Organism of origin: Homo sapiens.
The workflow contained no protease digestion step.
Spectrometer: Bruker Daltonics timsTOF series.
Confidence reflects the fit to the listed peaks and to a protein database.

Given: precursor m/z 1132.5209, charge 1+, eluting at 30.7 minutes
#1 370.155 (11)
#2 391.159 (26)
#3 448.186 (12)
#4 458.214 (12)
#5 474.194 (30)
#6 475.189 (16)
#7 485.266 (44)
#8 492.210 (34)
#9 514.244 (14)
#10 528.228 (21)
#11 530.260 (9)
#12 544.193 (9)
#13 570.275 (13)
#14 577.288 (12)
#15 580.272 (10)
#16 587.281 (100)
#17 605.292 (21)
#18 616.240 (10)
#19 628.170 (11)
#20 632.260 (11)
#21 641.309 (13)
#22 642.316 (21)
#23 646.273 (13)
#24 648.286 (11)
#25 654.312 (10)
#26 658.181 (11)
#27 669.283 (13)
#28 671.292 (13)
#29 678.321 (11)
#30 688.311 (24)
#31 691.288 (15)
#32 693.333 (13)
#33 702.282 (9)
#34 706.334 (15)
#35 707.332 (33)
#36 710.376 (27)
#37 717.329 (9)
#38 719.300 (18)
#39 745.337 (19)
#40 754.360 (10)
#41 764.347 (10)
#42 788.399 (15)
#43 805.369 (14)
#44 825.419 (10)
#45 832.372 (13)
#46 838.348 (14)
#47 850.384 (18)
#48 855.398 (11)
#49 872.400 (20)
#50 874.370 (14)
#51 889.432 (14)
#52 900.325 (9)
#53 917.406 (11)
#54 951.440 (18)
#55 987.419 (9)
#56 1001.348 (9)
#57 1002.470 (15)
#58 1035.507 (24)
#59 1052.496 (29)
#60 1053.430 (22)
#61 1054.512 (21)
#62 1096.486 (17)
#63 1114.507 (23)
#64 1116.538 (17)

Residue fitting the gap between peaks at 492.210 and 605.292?
The spacing of 113.082 matches leucine or isoleucine (L/I), whose residue mass is 113.084.

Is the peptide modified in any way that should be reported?
The answer is no.

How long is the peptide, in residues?
Length: 10 residues.

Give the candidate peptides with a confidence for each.
NEFTITGSTY (confidence 90%)

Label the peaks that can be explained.
y3 = 370.155; b3 = 391.159; b4 = 492.210; y5 = 528.228; a5 = 577.288; b5-H2O = 587.281; b5 = 605.292; y6 = 641.309; b6-H2O = 688.311; b6 = 706.334; b7-H2O = 745.337; b8-H2O = 832.372; b8 = 850.384; y8 = 889.432; b9 = 951.440; p-H2O = 1114.507

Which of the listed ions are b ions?
b3, b4, b5, b6, b8 and b9.

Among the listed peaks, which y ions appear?
y3, y5, y6 and y8.